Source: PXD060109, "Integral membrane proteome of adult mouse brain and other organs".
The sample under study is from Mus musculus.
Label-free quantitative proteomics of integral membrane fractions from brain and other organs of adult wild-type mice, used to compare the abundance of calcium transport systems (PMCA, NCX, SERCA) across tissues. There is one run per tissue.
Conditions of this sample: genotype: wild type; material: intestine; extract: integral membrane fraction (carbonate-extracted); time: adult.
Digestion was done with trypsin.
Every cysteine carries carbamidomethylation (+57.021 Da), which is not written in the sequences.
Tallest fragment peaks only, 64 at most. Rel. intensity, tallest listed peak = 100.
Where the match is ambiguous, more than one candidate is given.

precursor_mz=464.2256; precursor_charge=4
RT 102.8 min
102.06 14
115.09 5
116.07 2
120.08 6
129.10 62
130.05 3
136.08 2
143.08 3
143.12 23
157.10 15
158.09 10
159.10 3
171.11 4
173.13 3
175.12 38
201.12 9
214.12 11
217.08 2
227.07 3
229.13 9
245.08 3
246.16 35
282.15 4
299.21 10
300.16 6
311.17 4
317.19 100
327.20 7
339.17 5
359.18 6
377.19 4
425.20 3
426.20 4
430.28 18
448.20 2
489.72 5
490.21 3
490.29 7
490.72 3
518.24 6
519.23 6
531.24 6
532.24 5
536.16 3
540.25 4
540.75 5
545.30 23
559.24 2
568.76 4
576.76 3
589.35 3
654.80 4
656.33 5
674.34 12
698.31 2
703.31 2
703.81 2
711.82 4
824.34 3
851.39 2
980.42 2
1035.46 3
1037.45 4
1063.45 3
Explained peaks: {"y1": 175.12, "y2": 246.16, "y3": 317.19, "y3(2+)": 159.10, "y4": 430.28, "y5": 545.30, "y6": 674.34, "y16(4+)": 425.20, "b2": 157.10, "b3": 214.12, "b4": 327.20, "b10": 980.42, "y1-17": 158.09, "y2-17": 229.13, "y3-17": 300.16, "y6-18": 656.33, "a2": 129.10, "a4": 299.21, "int(AA-28)": 115.09, "int(AA)": 143.08, "int(GI-28)": 143.12, "int(GI)": 171.11, "int(IS-28)": 173.13, "int(IS)": 201.12, "int(ED-28)": 217.08, "int(ED-18)": 227.07, "int(ED)": 245.08, "immonium E": 102.06}
Leading candidate: GVGIISEGNETVEDIAAR and an aluminium ion in place of three protons (+23.958 Da), position not fixed by the fragments (90%)